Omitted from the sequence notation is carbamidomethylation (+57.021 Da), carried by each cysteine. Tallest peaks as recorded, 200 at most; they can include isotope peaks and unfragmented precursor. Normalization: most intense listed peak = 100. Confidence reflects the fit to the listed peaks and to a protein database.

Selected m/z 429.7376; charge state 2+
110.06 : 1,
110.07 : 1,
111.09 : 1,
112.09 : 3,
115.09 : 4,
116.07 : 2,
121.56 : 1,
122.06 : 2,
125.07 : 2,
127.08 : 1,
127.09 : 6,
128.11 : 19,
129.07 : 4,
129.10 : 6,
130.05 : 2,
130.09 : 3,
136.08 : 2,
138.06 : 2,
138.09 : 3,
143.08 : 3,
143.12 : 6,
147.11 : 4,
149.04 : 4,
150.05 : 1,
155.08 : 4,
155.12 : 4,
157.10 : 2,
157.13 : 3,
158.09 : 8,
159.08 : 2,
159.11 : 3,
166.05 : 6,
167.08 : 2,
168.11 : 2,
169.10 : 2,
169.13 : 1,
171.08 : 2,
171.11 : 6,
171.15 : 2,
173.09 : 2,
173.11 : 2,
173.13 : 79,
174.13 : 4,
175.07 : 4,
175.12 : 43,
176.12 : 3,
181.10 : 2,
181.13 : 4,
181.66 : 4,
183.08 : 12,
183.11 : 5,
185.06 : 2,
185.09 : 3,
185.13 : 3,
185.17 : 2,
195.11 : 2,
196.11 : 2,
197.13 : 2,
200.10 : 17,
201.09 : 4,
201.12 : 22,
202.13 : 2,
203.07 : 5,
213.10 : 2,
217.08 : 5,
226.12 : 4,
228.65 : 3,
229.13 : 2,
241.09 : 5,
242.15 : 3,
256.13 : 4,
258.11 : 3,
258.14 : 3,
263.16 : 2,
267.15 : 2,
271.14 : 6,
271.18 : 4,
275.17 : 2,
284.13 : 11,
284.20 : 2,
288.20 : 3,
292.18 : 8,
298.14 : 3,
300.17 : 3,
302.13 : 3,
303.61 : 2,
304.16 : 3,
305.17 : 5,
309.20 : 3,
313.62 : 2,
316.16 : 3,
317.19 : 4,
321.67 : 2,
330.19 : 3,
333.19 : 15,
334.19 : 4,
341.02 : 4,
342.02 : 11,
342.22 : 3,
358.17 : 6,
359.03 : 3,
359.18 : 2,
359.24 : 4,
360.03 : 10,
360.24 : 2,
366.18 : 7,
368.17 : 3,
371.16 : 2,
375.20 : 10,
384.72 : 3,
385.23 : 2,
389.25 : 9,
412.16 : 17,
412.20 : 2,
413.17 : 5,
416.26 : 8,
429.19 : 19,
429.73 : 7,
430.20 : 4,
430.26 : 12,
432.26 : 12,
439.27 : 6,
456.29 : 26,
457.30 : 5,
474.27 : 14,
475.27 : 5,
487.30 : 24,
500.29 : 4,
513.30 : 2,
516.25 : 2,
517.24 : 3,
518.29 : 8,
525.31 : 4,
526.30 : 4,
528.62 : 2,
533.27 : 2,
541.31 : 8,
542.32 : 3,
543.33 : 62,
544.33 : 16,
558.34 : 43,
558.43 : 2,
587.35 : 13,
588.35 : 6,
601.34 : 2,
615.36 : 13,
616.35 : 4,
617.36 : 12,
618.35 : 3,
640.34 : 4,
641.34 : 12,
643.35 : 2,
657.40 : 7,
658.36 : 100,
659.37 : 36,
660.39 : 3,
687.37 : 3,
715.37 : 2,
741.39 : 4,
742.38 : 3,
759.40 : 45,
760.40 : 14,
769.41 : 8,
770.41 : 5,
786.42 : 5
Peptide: VTDSPALR (very high)
PTMs: none; Monoisotopic mass: 857.4607 Da; Bonds covered: 7 of 7; Taxon: Mycobacterium tuberculosis; Neutral mass: 857.461 Da
Identified fragments:
| m/z | ion |
|---|---|
| 175.12 | y1 |
| 288.20 | y2 |
| 359.24 | y3 |
| 456.29 | y4 |
| 228.65 | y4++ |
| 543.33 | y5 |
| 759.40 | y7 |
| 201.12 | b2 |
| 158.09 | y1-NH3 |
| 271.18 | y2-NH3 |
| 342.22 | y3-NH3 |
| 439.27 | y4-NH3 |
| 525.31 | y5-H2O |
| 526.30 | y5-NH3 |
| 263.16 | y5-H2O++ |
| 640.34 | y6-H2O |
| 741.39 | y7-H2O |
| 742.38 | y7-NH3 |
| 183.11 | b2-H2O |
| 298.14 | b3-H2O |
| 173.13 | a2 |
| 157.10 | internal SP-CO |
| 157.13 | internal AL-CO |
| 167.08 | internal SP-H2O |
| 169.10 | internal PA |
| 175.07 | internal DS-CO |
| 185.06 | internal DS-H2O |
| 185.09 | internal SP |
| 185.13 | internal AL |
| 203.07 | internal DS |
| 217.08 | internal TD |
| 256.13 | internal SPA |
| 371.16 | internal DSPA |
| 112.09 | immonium R-NH3 |
| 174.13 | a2 iso1 |
| 176.12 | y1 iso1 |
| 202.13 | b2 iso1 |
| 457.30 | y4 iso1 |
| 544.33 | y5 iso1 |
| 760.40 | y7 iso1 |
Further peaks fit a co-eluting peptide: AQALVAER, charge 2, m/z 429.25; its peaks: b2 200.10, b3 271.14, y2 304.16, y3 375.20, y4 474.27, y5 587.35

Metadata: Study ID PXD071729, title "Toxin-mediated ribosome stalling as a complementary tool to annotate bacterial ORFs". Species: Mycobacterium tuberculosis H37Rv. Protease: trypsin. Instrument for these spectra: Orbitrap Eclipse.